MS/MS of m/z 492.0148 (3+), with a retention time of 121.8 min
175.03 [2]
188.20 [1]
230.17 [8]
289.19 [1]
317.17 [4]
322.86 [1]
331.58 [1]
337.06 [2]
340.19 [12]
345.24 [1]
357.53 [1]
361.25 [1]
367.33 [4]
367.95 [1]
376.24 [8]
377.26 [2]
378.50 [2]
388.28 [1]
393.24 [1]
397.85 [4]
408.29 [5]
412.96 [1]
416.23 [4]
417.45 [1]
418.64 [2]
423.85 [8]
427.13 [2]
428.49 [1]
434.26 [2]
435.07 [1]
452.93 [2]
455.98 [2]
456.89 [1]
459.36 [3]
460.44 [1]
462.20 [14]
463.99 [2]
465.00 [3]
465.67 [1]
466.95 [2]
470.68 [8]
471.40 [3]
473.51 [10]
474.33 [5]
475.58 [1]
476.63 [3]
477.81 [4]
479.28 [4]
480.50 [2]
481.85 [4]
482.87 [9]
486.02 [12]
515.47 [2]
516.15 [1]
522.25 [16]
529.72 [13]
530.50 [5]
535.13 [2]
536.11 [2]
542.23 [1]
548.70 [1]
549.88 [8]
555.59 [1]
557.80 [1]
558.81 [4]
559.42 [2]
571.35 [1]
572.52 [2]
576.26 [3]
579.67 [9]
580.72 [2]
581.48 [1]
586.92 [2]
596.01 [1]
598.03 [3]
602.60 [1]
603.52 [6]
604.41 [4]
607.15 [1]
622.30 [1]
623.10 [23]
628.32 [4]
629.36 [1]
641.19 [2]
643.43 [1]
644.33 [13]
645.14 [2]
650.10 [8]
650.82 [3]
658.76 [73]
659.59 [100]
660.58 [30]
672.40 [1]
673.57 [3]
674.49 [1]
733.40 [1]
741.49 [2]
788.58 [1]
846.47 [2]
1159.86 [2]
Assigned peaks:
y1 376.24
y2²⁺ 367.33
y3²⁺ 423.85
y4²⁺ 473.51
y5²⁺ 529.72
y6²⁺ 579.67
b1 317.17
b2 416.23
b4 628.32
b6²⁺ 549.88
precursor-H2O³⁺ 486.02
y1 M+1 377.26
b4 M+1 629.36
Proposed peptide: [TMT6plex]-SVLVIK[TMT6plex]K[TMT6plex]
Match probability: 0.75
Close rivals: [TMT6plex]-SVLVLK[TMT6plex]K[TMT6plex] (confidence 0.10)
I/L variants: identical fragment masses.
Precursor neutral mass: 1473.023 Da

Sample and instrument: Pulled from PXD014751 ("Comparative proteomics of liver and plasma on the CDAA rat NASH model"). Source organism: Rattus norvegicus. Experimental condition: strain: Han Wistar (RjHan:WI); time: 12 weeks on diet; diet: CDAA and CSAA animals mixed in one TMT plex. The enzyme used for digestion was trypsin. Instrument = Orbitrap Fusion Lumos; fragmentation = CID. MS2 resolution: low (0.5 m/z tolerance).